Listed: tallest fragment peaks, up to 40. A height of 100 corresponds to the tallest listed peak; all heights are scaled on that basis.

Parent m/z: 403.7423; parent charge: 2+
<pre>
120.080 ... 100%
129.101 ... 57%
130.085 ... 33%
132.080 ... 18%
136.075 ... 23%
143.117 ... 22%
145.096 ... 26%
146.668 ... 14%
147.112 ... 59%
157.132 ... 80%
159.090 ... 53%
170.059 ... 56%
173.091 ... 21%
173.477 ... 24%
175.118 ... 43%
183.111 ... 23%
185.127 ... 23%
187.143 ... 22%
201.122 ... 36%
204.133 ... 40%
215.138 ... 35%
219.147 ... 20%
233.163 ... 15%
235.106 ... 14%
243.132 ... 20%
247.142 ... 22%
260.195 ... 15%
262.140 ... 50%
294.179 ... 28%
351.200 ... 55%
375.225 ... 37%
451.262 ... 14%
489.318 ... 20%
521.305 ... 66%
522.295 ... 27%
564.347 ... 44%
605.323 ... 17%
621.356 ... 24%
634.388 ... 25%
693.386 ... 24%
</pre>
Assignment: ATIGIFGK (confident)
Mods: none | Calculated monoisotopic mass: 805.4698 Da | Matched intensity: 36% | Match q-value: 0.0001 | Neutral mass: 805.470 Da
Peak labels:
<pre>
120.080 ... 100% imm(F)
129.101 ... 57% y(1)-H2O
130.085 ... 33% y(1)-NH3
132.080 ... 18% unknown
136.075 ... 23% unknown
143.117 ... 22% unknown
145.096 ... 26% a(2)
146.668 ... 14% unknown
147.112 ... 59% y(1)
157.132 ... 80% unknown
159.090 ... 53% unknown
170.059 ... 56% unknown
173.091 ... 21% b(2)
173.477 ... 24% unknown
175.118 ... 43% unknown
183.111 ... 23% unknown
185.127 ... 23% unknown
187.143 ... 22% unknown
201.122 ... 36% unknown
204.133 ... 40% y(2)
215.138 ... 35% unknown
219.147 ... 20% unknown
233.163 ... 15% unknown
235.106 ... 14% unknown
243.132 ... 20% unknown
247.142 ... 22% unknown
260.195 ... 15% unknown
262.140 ... 50% unknown
294.179 ... 28% unknown
351.200 ... 55% y(3)
375.225 ... 37% unknown
451.262 ... 14% unknown
489.318 ... 20% unknown
521.305 ... 66% y(5)
522.295 ... 27% unknown
564.347 ... 44% unknown
605.323 ... 17% unknown
621.356 ... 24% unknown
634.388 ... 25% y(6)
693.386 ... 24% unknown
</pre>

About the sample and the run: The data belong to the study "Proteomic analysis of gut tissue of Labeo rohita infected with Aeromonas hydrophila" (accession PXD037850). Taxonomy: Labeo rohita. Experimental condition: material: intestine tissue; treatment: vehicle (PBS injection); time: 48 hours post infection. Enzyme: trypsin. The fragmentation method was HCD, and the measurements were made on Orbitrap Fusion.